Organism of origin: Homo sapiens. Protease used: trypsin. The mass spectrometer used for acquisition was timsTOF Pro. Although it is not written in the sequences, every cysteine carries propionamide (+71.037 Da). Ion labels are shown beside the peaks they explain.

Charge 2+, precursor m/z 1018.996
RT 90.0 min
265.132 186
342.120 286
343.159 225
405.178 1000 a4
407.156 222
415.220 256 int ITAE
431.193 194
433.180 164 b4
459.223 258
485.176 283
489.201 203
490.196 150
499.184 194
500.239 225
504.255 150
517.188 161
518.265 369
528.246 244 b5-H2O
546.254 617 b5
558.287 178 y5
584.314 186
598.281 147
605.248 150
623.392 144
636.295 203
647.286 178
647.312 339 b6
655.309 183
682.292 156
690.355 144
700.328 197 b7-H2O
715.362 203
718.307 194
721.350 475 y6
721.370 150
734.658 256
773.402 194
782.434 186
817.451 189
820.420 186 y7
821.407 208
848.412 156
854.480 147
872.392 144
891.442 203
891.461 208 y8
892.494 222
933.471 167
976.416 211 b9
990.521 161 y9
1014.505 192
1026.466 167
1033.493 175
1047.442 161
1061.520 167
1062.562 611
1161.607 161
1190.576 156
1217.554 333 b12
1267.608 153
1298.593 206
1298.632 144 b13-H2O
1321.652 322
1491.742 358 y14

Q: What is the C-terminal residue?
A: Histidine, i.e. H.

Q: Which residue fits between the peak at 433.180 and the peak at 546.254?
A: The gap amounts to 113.074; the matching residue is leucine or isoleucine (L/I) at residue mass 113.084.

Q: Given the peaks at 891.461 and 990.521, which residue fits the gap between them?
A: Difference 99.060, in line with valine (V) (residue mass 99.068).

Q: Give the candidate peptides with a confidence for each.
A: DGPYITAEEAVAVYTTTVH - 0.99

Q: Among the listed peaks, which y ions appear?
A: y5, y6, y7, y8, y9 and y14.